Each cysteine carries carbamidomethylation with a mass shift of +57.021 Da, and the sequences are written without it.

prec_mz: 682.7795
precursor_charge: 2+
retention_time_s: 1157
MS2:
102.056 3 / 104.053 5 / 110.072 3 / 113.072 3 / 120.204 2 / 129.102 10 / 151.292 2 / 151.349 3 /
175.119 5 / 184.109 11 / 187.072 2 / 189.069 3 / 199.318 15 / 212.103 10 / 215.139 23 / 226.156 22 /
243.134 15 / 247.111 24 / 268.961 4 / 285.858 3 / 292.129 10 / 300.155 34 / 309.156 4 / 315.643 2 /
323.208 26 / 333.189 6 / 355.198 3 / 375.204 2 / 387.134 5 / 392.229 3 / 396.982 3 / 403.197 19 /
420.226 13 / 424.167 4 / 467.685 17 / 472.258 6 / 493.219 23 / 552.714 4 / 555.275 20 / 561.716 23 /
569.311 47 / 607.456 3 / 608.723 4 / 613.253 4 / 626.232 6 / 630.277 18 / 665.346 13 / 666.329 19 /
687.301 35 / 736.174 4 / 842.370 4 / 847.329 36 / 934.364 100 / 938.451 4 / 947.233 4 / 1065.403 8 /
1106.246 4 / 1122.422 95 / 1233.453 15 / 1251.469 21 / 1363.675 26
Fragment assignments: y1 +R (175.119), y3 +SA (333.189), y4 +C (493.219), y5 +H (630.277), y6 +G (687.301), y7 +C (847.329), y7++ (424.167), y8 +S (934.364), y8++ (467.685), y9 +M (1065.403), y10 +G (1122.422), y10++ (561.716), y11 +E (1251.469), y11++ (626.232), b2 +IE (243.134), b3 +G (300.155), y5-NH3 (613.253), y10-H2O++ (552.714), y11-H2O (1233.453), a2 (215.139), int. EG (187.072), int. GM (189.069), immonium E (102.056), immonium M (104.053), immonium H (110.072)
Shortlist:
- IEGMSCGHCSAR | near certain, 99%
Formula: C51H85N19O19S3
Error: +1.0 ppm
Share of listed intensity explained: 59%
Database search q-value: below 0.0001
Order not shown by the fragments: S10-A11

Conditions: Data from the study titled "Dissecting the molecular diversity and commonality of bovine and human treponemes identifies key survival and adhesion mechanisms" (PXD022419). Conditions of this sample: organism: Treponema phagedenis; material: cell pellet. Digest: trypsin. The spectra were recorded on Q Exactive.